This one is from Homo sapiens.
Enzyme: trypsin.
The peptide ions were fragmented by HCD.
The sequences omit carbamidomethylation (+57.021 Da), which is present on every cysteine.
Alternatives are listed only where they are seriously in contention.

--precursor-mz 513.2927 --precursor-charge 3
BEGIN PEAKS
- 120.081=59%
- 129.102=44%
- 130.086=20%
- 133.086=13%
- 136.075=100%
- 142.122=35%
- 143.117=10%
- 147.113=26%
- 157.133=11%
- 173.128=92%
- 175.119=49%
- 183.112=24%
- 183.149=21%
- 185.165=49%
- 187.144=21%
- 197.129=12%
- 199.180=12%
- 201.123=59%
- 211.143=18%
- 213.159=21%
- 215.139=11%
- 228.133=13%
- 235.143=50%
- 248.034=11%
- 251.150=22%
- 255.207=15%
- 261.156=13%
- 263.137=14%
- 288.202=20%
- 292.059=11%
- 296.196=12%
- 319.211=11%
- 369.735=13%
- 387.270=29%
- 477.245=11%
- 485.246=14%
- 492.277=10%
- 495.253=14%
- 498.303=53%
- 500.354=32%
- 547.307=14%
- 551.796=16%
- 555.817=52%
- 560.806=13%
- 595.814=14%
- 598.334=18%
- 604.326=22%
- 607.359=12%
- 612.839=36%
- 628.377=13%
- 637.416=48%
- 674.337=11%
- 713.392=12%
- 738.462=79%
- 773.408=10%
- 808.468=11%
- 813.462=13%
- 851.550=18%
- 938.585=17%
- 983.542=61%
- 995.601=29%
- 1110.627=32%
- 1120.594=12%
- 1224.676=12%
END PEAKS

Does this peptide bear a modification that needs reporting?
Yes, this peptide has deamidation on N5.

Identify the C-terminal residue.
R, arginine.

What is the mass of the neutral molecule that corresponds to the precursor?
M = (m/z − 1.00728) × 3 = 1536.856 Da.

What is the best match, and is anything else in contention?
- LSLNN[Deamidated]GSITHLVIR [99%]

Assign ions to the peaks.
a2 = 173.13 | y1 = 175.12 | b2-H2O = 183.11 | internal LV-CO = 185.17 | internal IT-CO = 187.14 | internal IT-H2O = 197.13 | b2 = 201.12 | internal LV = 213.16 | internal IT = 215.14 | internal LN = 228.13 | internal HL = 251.15 | y2 = 288.20 | b3-H2O = 296.20 | y5^2+ = 319.21 | y6^2+ = 369.74 | y3 = 387.27 | y9^2+ = 498.30 | y4 = 500.35 | y10-NH3^2+ = 547.31 | y10^2+ = 555.82 | y11-NH3^2+ = 604.33 | y11^2+ = 612.84 | y5 = 637.42 | y6 = 738.46 | y7 = 851.55 | y8 = 938.59 | y9 = 995.60 | y10 = 1110.63 | y11 = 1224.68

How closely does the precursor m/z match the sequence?
Calculated m/z: 513.2947; error: -4.0 ppm.

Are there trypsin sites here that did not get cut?
No missed cleavages.